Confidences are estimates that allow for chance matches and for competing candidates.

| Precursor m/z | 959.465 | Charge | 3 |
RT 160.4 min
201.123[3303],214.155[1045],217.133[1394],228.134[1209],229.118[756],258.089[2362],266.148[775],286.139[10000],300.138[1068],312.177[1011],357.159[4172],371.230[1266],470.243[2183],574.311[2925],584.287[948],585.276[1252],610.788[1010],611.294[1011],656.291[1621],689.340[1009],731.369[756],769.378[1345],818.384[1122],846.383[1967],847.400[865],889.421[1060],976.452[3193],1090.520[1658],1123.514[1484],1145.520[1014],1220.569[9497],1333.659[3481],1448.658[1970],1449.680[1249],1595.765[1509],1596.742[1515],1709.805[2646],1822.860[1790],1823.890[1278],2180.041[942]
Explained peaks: 312.177 = y2, 574.311 = y4, 689.340 = y5, 818.384 = y6, 889.421 = y7, 976.452 = y8, 1123.514 = y9, 1220.569 = y10, 610.788 = y10^2+, 1333.659 = y11, 1448.658 = y12, 1595.765 = y13, 1709.805 = y14, 1822.860 = y15, 286.139 = b3, 846.383 = y14-H2O^2+, 201.123 = int. LD-CO, 228.134 = int. IN, 229.118 = int. LD, 258.089 = int. PC[Carbamidomethyl], 300.138 = int. PAM, 357.159 = int. PC[Carbamidomethyl]V, 470.243 = int. PC[Carbamidomethyl]VI, 584.287 = int. PC[Carbamidomethyl]VIN, 656.291 = int. PAMPC[Carbamidomethyl]V, 611.294 = y10^2+ isotope
ID: GLDIPAMPC[Carbamidomethyl]VINFDLPFSAEDYVHR
Estimated probability: 0.99
Modified residues: carbamidomethylation on C9
Theoretical neutral mass: 2875.3673 Da
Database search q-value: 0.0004
Source protein: DEAD-box ATP-dependent RNA helicase RhpA (rhlE, Q1LK67)
Residues the ladder does not order: G1-D3, I4-V10, Y22-V23, H24-R25

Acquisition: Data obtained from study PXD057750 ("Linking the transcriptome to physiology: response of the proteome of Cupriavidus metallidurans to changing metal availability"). Sample from Cupriavidus metallidurans CH34. Recorded for this sample: medium: Tris-buffered mineral salt medium with sodium gluconate. Peptides were generated by digestion with trypsin. Setup: Orbitrap Exploris 480, HCD.